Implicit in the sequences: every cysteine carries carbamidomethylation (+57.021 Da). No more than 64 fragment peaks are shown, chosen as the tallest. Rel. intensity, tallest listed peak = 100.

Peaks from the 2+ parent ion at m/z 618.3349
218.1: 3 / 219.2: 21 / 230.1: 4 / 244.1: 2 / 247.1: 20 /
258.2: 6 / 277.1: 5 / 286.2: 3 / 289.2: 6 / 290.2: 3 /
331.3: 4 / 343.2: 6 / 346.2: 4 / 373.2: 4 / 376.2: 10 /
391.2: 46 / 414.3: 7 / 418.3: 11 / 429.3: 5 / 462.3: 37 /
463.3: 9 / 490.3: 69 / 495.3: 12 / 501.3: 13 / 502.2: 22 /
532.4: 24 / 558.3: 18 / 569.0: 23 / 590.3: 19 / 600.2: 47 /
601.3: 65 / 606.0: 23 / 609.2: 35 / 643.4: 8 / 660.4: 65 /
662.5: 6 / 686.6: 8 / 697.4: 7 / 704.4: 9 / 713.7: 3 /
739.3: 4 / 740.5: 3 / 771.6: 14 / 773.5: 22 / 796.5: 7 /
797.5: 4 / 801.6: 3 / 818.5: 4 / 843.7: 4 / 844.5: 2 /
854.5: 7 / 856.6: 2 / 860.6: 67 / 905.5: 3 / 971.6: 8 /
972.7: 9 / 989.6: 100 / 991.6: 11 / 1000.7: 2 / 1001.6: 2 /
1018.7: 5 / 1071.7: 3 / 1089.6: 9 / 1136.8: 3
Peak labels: {"y2": 218.1, "a2": 219.2, "b2": 247.1, "y3": 331.3, "b3": 376.2, "y4": 418.3, "b4": 463.3, "y9++": 495.3, "y5": 532.4, "b5-H2O": 558.3, "y10++": 569.0, "p-H2O++": 609.2, "y6-NH3": 643.4, "y6": 660.4, "b6": 704.4, "y7": 773.5, "b7": 818.5, "y8": 860.6, "b8": 905.5, "y9-H2O": 971.6, "y9": 989.6, "b9-H2O": 1000.7, "b9-NH3": 1001.6, "b9": 1018.7, "b10-H2O": 1071.7, "b10": 1089.6}
Hits: {"VFESIQNSLAK": 0.99}
PTMs: none
Matched intensity: 50%
Bonds covered: 10 of 10
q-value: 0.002
Protein's organism: Staphylococcus aureus
Precursor neutral mass: 1234.655 Da

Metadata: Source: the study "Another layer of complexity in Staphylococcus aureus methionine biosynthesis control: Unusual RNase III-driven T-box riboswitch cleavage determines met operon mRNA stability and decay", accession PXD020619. The sample analysed here came from Staphylococcus aureus subsp. aureus str. Newman. Experimental condition: strain: Newman; material: cells; medium: chemically defined medium without methionine; treatment: methionine addition after methionine deprivation; dose: 10 mM methionine. Proteolytic enzyme: trypsin. Expect fragment mass errors of up to 0.5 m/z.